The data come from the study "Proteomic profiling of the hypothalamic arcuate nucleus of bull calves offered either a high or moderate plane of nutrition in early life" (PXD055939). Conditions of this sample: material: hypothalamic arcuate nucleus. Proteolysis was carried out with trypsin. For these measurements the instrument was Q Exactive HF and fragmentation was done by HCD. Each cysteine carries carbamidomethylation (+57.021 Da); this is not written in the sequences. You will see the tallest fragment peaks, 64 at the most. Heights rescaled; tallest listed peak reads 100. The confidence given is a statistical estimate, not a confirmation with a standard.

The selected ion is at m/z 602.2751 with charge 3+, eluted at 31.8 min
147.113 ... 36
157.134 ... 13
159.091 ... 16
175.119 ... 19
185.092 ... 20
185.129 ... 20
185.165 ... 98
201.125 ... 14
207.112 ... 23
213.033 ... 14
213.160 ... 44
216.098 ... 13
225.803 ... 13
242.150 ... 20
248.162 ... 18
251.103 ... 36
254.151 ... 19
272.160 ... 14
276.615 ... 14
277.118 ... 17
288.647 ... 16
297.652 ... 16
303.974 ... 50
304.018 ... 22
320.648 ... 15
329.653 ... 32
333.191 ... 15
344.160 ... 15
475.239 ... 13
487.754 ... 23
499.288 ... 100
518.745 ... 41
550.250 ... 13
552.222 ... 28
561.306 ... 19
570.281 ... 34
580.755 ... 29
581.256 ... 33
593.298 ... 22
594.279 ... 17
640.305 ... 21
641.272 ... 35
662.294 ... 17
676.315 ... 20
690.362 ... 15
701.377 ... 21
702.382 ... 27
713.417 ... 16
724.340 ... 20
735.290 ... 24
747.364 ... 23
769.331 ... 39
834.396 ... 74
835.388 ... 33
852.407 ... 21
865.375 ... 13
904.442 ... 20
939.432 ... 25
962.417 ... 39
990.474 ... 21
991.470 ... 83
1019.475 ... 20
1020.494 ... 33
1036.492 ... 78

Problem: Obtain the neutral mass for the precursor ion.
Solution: It is 1803.803 Da, since (m/z − 1.00728) × 3 gives that value.

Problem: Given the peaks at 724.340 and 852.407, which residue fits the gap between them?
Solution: The gap comes to 128.067. The residue that fits is glutamine (Q), residue mass 128.059.

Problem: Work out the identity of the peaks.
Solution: y1 at 147.113, imm W at 159.091, a2 at 201.125, b5-H2O^2 at 276.615, y2 at 333.191, y8^2 at 518.745, b5-H2O at 552.222, b6 at 641.272, y5 at 724.340, b7 at 769.331, y6-NH3 at 835.388, y6 at 852.407, y7 at 939.432, y8-NH3 at 1019.475, y8 at 1036.492

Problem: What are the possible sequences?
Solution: EVHGM(ox)AQPSQNNYWK
How sure: 99%
Next best: -